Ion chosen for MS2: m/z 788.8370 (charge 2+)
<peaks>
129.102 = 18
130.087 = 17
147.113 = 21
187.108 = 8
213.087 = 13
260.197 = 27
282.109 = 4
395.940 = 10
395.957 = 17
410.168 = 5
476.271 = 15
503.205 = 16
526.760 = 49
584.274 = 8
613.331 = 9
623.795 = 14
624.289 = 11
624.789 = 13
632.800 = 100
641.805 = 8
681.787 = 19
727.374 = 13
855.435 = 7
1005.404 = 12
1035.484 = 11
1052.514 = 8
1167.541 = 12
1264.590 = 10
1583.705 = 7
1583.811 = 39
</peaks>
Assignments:
mz,ion
129.102,y1-H2O+
130.087,y1-NH3+
147.113,y1+
187.108,a2+
213.087,DP internal
260.197,y2+
476.271,y4+
526.760,y9-H3PO4++
584.274,y10-H3PO4++
613.331,y5+
632.800,y11-H3PO4++
681.787,y11++
727.374,y6+
855.435,y7+
1052.514,y9-H3PO4+
1167.541,y10-H3PO4+
1264.590,y11-H3PO4+
Possible peptides: {"VDPDS[Phospho]QQNHSEIK": "99%"}
Modifications: phosphorylation on S5; Mass error: +1.8 ppm; Explained intensity: 68%; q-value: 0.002; Observed mass: 1575.659 Da; Residues the ladder does not order: V1-D2, P3-Q6, S10-E11

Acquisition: The sample was prepared from Homo sapiens. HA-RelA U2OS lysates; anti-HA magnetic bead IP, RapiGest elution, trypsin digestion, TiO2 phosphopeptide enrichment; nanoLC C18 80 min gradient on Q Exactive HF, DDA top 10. Proteins were subjected to digestion with trypsin. Acquisition: HCD on Q Exactive HF.